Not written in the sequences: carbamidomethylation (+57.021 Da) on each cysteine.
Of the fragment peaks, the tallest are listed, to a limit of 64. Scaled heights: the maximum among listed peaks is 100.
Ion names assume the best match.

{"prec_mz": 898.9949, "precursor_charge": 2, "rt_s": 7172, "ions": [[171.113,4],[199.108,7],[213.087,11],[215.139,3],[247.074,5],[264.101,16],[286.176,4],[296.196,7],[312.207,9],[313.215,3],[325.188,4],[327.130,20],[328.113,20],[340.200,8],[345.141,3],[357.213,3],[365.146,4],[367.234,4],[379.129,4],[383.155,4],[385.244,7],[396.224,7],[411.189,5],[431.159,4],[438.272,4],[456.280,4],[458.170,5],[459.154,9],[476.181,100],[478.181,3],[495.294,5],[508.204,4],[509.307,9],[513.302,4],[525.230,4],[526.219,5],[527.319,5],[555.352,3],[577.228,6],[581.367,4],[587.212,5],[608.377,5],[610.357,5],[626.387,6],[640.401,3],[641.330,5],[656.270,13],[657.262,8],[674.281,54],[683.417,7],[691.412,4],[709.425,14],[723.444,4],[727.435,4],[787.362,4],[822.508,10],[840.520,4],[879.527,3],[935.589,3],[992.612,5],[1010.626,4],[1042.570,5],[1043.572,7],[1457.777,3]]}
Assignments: 171.11 [int(GL)], 199.11 [int(PT)], 213.09 [int(PD)], 215.14 [int(TL)], 247.07 [y2-17], 264.10 [y2], 286.18 [int(TLA)], 296.20 [b3-18], 327.13 [int(PDN)], 357.21 [int(TLAA)], 367.23 [b4-18], 379.13 [y3], 385.24 [b4], 411.19 [int(PTPD)], 438.27 [b5-18], 456.28 [b5], 458.17 [y4-18], 459.15 [y4-17], 476.18 [y4], 495.29 [b6-18], 513.30 [b6], 525.23 [int(PTPDN)], 577.23 [y5], 608.38 [b7-18], 626.39 [b7], 656.27 [y6-18], 674.28 [y6], 709.43 [b8-18], 727.44 [b8], 787.36 [y7], 822.51 [b9-18], 840.52 [b9], 935.59 [b10-18], 992.61 [b11-18], 1010.63 [b11]
Candidate: VTLAAGLTLLGIPTPDNM
Conf.: 99%
Calculated monoisotopic mass: 1795.9754 Da; Precursor mass error: -0.1 ppm; Share of listed intensity explained: 70%; Backbone bonds with an ion: 12 of 17; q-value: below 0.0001

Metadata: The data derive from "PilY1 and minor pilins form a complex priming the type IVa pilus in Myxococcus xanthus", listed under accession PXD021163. The sample was taken from Myxococcus xanthus DK 1622. Digest: trypsin. Mass spectrometer: Q Exactive.